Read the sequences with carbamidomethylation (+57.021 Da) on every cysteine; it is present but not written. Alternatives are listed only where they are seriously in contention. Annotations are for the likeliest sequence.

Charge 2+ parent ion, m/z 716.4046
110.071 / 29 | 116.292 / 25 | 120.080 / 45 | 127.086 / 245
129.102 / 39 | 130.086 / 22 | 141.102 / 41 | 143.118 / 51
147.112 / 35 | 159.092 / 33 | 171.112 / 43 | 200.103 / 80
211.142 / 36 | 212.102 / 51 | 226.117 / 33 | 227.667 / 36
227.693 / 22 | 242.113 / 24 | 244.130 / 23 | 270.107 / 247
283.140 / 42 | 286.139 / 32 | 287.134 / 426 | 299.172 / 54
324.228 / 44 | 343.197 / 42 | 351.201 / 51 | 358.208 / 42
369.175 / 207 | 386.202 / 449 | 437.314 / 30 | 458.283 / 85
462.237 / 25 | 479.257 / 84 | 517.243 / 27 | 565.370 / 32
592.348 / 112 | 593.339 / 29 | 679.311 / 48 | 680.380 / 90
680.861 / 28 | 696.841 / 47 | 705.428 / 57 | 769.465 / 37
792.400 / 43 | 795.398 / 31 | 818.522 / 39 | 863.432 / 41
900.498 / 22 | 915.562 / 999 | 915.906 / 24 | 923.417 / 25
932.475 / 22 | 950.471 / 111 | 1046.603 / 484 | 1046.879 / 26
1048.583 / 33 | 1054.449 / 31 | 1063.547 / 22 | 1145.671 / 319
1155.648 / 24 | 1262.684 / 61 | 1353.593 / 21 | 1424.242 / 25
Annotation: 147.11 [y1 +K] | 351.20 [y3 +GF] | 479.26 [y4 +Q] | 592.35 [y5 +I] | 705.43 [y6 +I] | 915.56 [y8 +PL] | 458.28 [y8²⁺] | 1046.60 [y9 +M] | 1145.67 [y10 +V] | 287.13 [b2 +DK(carb)] | 386.20 [b3 +V] | 517.24 [b4 +M] | 129.10 [y1-H2O] | 130.09 [y1-NH3] | 462.24 [y4-NH3] | 270.11 [b2-NH3] | 369.18 [b3-NH3] | 358.21 [a3] | 211.14 [int. PL] | 299.17 [int. IQG] | 324.23 [int. PLI] | 437.31 [int. PLII] | 565.37 [int. PLIIQ] | 120.08 [imm F]
Ranking: {"DK(carb)VMPLIIQGFK": 0.90}
Precursor error: -0.6 ppm
Intensity explained: 69%
Backbone bonds with an ion: 8 of 11
Protein's organism: Homo sapiens
Observed mass: 1430.795 Da
Residues the ladder does not order: D1-K2, P5-L6, G10-F11

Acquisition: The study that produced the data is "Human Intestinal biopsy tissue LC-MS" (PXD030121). Taxon: Homo sapiens. The sample: material: colon biopsy tissue; clinical group: severe ulcerative colitis; treatment: none (no infliximab history). The protein sample was treated with trypsin for digestion. Fragment spectra were generated by HCD and measured on Orbitrap Exploris 480.